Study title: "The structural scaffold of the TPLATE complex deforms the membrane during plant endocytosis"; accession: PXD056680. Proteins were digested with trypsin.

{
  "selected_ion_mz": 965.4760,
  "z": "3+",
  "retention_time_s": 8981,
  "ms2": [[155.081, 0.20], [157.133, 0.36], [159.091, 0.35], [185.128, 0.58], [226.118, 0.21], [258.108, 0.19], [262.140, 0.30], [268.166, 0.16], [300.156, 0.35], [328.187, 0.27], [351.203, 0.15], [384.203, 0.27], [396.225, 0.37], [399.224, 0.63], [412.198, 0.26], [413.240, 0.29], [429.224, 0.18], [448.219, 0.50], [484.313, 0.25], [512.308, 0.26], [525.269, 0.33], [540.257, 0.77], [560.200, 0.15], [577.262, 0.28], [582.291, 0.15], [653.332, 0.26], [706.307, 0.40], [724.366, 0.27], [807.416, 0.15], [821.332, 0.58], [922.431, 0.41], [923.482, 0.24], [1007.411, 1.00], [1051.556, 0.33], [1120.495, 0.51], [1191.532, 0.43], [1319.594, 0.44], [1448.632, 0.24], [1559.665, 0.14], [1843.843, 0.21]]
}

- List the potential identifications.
  ALVDLPAGWQPGIQEGAALWDEEWDK
Match confidence: confident

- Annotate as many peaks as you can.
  {"internal PG": 155.081, "a2": 157.133, "imm(W)": 159.091, "b2": 185.128, "internal QP": 226.118, "internal QE": 258.108, "y2": 262.140, "internal PGI": 268.166, "internal LVD": 328.187, "internal QPGI": 396.225, "b4": 399.224, "internal WQP": 412.198, "y3": 448.219, "a5": 484.313, "b5": 512.308, "internal PGIQE": 525.269, "internal PAGWQ": 540.257, "internal WDEE": 560.200, "y4": 577.262, "internal PGIQEG": 582.291, "y5": 706.307, "y6": 821.332, "y16^2": 922.431, "y7": 1007.411, "b10": 1051.556, "y8": 1120.495, "y9": 1191.532, "y11": 1319.594, "y12": 1448.632, "y13-NH3": 1559.665, "y16": 1843.843}